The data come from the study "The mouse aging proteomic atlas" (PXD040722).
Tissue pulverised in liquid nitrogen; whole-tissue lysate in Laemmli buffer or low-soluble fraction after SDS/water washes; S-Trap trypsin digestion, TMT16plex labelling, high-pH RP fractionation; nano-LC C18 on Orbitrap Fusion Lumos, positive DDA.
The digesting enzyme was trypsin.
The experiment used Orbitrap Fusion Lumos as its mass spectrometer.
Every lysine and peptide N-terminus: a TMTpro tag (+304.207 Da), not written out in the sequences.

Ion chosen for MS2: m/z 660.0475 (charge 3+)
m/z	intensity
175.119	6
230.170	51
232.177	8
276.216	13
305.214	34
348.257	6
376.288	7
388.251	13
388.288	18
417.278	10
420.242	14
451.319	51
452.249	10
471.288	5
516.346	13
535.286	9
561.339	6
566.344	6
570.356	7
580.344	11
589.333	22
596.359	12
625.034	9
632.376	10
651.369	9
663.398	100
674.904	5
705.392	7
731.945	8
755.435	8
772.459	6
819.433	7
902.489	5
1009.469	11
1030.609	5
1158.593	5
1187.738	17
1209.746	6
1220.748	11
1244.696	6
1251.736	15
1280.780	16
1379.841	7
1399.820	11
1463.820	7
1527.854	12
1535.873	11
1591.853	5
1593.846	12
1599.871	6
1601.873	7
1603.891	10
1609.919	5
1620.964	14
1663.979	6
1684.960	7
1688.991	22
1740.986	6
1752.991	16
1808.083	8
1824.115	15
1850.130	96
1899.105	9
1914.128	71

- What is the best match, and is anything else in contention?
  {"M[Oxidation]M[Oxidation]VANKPDK": 0.99}

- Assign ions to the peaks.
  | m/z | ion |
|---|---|
| 305.214 | cleaved tag |
| 451.319 | y1 |
| 452.249 | b1 |
| 535.286 | b2-CH4SO |
| 566.344 | y2 |
| 632.376 | y6-NH3++ |
| 663.398 | y3 |
| 705.392 | b4-CH4SO |
| 755.435 | y8-NH3++ |
| 819.433 | b5-CH4SO |
| 1209.746 | y5 |
| 1251.736 | b6-CH4SO |
| 1280.780 | y6 |
| 1379.841 | y7 |
| 1463.820 | b8-CH4SO |